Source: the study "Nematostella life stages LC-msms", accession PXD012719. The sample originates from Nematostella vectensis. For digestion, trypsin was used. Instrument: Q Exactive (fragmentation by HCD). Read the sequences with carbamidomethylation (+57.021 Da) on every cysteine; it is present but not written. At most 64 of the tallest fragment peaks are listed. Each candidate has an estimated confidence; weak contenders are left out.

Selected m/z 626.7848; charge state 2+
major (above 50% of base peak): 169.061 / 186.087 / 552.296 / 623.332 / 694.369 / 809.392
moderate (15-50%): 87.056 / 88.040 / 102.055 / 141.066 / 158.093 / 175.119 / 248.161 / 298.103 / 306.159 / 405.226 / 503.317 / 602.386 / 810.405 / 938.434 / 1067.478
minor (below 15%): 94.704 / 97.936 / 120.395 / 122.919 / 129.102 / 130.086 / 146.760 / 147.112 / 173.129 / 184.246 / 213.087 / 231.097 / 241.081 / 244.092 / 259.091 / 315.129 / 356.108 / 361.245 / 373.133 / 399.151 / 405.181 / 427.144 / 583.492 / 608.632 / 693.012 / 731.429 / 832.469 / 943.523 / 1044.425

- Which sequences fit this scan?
  ANEEDAAFVMR
Estimated confidence: secure
Other candidates: none

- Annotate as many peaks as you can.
  - 87.056: imm N
- 88.040: imm D
- 102.055: imm E
- 158.093: a2
- 169.061: b2-NH3
- 175.119: y1
- 186.087: b2
- 231.097: int EE-CO
- 241.081: int EE-H2O
- 244.092: int NE
- 259.091: int EE
- 298.103: b3-NH3
- 306.159: y2
- 315.129: b3
- 373.133: int NEE
- 405.226: y3
- 427.144: b4-NH3
- 552.296: y4
- 623.332: y5
- 694.369: y6
- 809.392: y7
- 938.434: y8
- 1067.478: y9
Probable co-eluting peptide: NANDRADSAETEVAALTK [z=3] - y1 147.112, y2 248.161, y3 361.245, y5 503.317, y6 602.386, y7 731.429